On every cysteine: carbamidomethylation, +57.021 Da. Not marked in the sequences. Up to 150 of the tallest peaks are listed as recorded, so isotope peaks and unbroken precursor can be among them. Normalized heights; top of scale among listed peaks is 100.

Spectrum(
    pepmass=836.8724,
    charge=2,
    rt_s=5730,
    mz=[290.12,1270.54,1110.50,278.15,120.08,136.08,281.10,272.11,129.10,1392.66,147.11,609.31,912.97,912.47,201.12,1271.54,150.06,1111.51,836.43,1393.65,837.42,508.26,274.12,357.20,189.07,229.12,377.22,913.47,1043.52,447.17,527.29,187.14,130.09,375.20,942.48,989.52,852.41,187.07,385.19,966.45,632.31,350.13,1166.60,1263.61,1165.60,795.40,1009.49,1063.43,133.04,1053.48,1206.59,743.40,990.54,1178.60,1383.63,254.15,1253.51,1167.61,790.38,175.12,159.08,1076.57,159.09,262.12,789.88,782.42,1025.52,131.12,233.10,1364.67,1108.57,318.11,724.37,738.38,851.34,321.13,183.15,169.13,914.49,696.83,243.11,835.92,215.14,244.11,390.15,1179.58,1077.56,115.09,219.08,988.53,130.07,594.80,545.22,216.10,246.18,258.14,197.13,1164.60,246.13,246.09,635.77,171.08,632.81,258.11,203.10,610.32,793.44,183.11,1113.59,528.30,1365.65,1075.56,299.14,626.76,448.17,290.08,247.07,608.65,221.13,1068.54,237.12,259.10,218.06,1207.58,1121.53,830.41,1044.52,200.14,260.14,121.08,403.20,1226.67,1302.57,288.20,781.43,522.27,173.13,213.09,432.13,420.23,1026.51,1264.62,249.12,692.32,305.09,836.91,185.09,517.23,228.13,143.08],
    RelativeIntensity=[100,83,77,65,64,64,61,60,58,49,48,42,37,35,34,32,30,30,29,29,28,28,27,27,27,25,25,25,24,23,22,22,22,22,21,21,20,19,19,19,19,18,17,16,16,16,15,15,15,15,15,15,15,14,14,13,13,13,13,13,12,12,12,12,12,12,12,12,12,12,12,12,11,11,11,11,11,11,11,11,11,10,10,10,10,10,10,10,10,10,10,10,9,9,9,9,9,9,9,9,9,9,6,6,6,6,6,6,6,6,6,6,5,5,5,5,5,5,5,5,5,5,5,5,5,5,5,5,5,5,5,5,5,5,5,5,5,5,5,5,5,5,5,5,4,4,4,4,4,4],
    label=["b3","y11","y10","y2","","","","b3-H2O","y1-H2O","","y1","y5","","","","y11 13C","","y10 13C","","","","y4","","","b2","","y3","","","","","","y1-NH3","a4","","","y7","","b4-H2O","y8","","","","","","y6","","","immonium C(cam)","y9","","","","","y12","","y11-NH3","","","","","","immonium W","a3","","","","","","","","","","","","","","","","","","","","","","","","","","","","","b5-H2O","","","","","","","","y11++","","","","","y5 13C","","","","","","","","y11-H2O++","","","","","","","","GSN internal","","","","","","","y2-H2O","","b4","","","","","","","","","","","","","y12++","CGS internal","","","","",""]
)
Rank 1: MGTLCGSNGWTMVMK
Estimated confidence: high
Chemical formula: C69H113N19O21S4
Theoretical neutral mass: 1671.7241 Da
Error: +3.7 ppm
Cleavages seen: 13 of 14
Protein's organism: Nematostella vectensis
Neutral mass: 1671.730 Da
Specificity: one end was not made by the enzyme

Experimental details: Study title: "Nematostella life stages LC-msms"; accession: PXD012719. Biological source: Nematostella vectensis. The peptides come from proteins digested with trypsin. For these measurements the instrument was Q Exactive and fragmentation was done by HCD.